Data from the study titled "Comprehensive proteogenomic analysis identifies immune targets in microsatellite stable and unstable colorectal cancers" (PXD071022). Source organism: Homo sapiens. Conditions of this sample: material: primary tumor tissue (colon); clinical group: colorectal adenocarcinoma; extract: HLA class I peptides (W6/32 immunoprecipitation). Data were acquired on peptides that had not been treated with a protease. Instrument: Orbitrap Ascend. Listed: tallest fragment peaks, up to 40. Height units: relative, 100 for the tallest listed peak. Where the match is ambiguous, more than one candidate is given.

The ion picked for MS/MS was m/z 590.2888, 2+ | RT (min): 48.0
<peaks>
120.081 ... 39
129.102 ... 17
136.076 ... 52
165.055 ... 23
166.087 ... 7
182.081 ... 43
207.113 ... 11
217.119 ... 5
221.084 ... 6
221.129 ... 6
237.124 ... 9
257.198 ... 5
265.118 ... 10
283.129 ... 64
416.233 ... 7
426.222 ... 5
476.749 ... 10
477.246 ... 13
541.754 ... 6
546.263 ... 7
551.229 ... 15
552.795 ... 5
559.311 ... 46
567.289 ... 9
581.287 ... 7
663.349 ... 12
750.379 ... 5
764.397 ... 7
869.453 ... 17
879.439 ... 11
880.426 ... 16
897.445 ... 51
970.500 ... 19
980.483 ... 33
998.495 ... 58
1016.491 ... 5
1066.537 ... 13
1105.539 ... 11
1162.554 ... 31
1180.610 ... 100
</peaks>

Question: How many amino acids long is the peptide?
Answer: Residues: 9.

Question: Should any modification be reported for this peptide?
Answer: The answer is no.

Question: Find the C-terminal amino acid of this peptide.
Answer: Tyrosine, Y.

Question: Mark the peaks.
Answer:
182.081 → y1 +Y
283.129 → y2 +T
257.198 → b2 +KK
663.349 → b5 +QYD
750.379 → b6 +S
897.445 → b7 +F
998.495 → b8 +T
265.118 → y2-H2O
879.439 → b7-H2O
880.426 → b7-NH3
980.483 → b8-H2O
869.453 → a7
970.500 → a8
581.287 → parent-H2O(2+)
120.081 → Imm-F
136.076 → Imm-Y

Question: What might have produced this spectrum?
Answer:
* KKQYDSFTY (confident, 99%)